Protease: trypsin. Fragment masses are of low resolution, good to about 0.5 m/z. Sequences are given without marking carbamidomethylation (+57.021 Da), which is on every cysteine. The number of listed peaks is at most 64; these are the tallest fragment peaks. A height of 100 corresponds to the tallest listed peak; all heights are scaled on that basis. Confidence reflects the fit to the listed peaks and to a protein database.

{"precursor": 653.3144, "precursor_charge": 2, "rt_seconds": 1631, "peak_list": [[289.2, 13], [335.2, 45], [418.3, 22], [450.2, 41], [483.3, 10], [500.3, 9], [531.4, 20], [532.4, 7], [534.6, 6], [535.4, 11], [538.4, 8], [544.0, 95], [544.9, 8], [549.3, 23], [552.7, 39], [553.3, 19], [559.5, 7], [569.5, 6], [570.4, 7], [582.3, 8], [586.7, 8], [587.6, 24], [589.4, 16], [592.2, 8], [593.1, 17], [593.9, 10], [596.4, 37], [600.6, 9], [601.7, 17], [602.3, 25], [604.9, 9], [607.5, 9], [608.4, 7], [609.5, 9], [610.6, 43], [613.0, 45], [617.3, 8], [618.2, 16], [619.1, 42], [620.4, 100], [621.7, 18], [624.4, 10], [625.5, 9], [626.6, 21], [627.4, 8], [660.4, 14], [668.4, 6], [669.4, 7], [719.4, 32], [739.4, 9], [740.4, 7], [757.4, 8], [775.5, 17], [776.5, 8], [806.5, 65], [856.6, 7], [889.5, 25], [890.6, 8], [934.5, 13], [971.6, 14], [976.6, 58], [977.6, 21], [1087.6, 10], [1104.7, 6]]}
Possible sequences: {"LGSNQSVAVDCR": "almost certain"}
Explained intensity: 33%
Residues whose order the peaks leave open: L1-N4, C11-R12
Peak assignments:
y2: 335.2
y3: 450.2
b5-NH3: 483.3
b5: 500.3
y4: 549.3
b6-NH3: 570.4
y5-H2O: 602.3
y5: 620.4
b7-H2O: 668.4
b7-NH3: 669.4
y6: 719.4
b8-H2O: 739.4
b8: 757.4
y7: 806.5
b9: 856.6
y8: 934.5
b10: 971.6